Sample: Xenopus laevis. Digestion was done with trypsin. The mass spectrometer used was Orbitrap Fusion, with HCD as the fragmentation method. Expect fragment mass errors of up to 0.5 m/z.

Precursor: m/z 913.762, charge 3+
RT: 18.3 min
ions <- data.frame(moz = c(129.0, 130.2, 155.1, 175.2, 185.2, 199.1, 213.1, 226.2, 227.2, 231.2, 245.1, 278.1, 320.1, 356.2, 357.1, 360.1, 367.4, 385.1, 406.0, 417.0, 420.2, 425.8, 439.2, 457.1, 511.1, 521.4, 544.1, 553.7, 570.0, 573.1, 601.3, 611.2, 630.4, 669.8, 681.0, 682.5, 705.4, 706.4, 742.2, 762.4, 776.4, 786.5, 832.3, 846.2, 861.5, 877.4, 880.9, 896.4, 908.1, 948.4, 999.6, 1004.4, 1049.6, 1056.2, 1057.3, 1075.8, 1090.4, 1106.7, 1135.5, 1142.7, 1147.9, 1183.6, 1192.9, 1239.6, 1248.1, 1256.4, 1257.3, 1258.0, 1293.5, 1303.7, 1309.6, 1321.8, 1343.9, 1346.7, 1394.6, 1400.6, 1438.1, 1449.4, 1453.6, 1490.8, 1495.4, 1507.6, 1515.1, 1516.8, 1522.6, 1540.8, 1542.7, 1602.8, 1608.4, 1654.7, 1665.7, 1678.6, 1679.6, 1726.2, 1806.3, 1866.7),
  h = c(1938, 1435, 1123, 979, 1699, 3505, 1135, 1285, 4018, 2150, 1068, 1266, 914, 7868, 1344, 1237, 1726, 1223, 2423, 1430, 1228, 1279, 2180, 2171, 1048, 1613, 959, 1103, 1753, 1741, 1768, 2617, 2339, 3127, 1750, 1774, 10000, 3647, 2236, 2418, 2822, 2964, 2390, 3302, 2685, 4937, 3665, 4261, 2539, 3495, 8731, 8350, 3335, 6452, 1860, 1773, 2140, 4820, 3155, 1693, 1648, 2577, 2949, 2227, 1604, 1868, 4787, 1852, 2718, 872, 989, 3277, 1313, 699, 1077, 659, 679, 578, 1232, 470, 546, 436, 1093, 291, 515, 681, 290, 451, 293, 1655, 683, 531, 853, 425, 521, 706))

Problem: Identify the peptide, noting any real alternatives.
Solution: PEETATLSTGTEKTEDTATAPSTSADK
How sure: confident
Not ruled out: none in contention

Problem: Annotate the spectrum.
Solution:
y7	705.4
y20^2+	999.6
b3	356.2
y21^2+	1056.2
y9	877.4
y22^2+	1106.7
y25^2+	1257.3
b17^2+	896.4
b2	227.2
y7 isotope	706.4
a2	199.1
y10	948.4
y11	1049.6
b16^2+	846.2
y26^2+	1321.8
y24^2+	1192.9
y8	776.4
y13	1293.5
y24-H2O^2+	1183.6
prec-H2O^3+	908.1
b25^2+	1239.6
b4-H2O or y9^2+	439.2
b4	457.1
y1-H2O	129.0
a6	601.3
y5	521.4
y25-H2O^2+	1248.1
b3 isotope	357.1
y4	420.2
y14	1394.6
y2-NH3	245.1
y15	1522.6

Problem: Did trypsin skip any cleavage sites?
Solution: It contains 1, located after K13.

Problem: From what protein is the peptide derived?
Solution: Uncharacterized protein LOC734974 isoform X1 (nasp.L, A0A8J0V3J4), residues 2 to 28; the same sequence is also encoded elsewhere (other genes: 1).